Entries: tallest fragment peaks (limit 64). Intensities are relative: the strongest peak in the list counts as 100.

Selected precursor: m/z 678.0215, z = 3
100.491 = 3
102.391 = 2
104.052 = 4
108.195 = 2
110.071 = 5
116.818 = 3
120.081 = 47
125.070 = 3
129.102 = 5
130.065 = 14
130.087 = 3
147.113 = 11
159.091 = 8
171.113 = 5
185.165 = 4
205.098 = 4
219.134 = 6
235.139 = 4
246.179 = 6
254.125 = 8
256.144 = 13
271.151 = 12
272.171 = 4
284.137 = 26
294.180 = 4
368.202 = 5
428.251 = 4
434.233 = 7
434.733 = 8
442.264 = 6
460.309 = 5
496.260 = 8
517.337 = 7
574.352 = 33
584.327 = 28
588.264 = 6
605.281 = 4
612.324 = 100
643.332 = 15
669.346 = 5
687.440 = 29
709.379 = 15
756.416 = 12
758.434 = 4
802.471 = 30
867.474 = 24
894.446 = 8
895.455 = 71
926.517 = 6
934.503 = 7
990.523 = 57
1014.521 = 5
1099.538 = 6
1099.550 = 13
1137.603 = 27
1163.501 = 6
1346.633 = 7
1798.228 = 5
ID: NRPPFPWFGMDIGGTLVK
Probability correct: 99%
Modifications: none
Precursor mass error: +1.3 ppm
Matched intensity: 73%
Neutral mass: 2031.043 Da
Stretches of unproven order: N1-R2, P4-F5, T15-L16
Explained peaks:
100.491 = 3 (n/a)
102.391 = 2 (n/a)
104.052 = 4 (imm M)
108.195 = 2 (n/a)
110.071 = 5 (n/a)
116.818 = 3 (n/a)
120.081 = 47 (imm F)
125.070 = 3 (n/a)
129.102 = 5 (y1-H2O)
130.065 = 14 (n/a)
130.087 = 3 (y1-NH3)
147.113 = 11 (y1)
159.091 = 8 (imm W)
171.113 = 5 (internal IG)
185.165 = 4 (n/a)
205.098 = 4 (internal FG)
219.134 = 6 (n/a)
235.139 = 4 (n/a)
246.179 = 6 (y2)
254.125 = 8 (b2-NH3)
256.144 = 13 (internal PW-CO)
271.151 = 12 (b2)
272.171 = 4 (n/a)
284.137 = 26 (internal PW)
294.180 = 4 (n/a)
368.202 = 5 (b3)
428.251 = 4 (n/a)
434.233 = 7 (n/a)
434.733 = 8 (n/a)
442.264 = 6 (n/a)
460.309 = 5 (y4)
496.260 = 8 (n/a)
517.337 = 7 (y5)
574.352 = 33 (y6)
584.327 = 28 (a5)
588.264 = 6 (n/a)
605.281 = 4 (n/a)
612.324 = 100 (b5)
643.332 = 15 (n/a)
669.346 = 5 (n/a)
687.440 = 29 (y7)
709.379 = 15 (b6)
756.416 = 12 (n/a)
758.434 = 4 (n/a)
802.471 = 30 (y8)
867.474 = 24 (n/a)
894.446 = 8 (n/a)
895.455 = 71 (b7)
926.517 = 6 (n/a)
934.503 = 7 (n/a)
990.523 = 57 (y10)
1014.521 = 5 (n/a)
1099.538 = 6 (n/a)
1099.550 = 13 (b9)
1137.603 = 27 (y11)
1163.501 = 6 (n/a)
1346.633 = 7 (n/a)
1798.228 = 5 (n/a)

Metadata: The study provides deep-scale proteomes of cell lines used in SARS-CoV-2 research (Calu-3, Caco-2, ACE2-transfected A549 and Vero E6) and follows proteome changes in Vero E6 cells on viral infection. It also builds spectral libraries for DIA and PRM assays of SARS-CoV-2 proteins. The peptides result from digestion with trypsin. Note that the instrument was Orbitrap Fusion Lumos.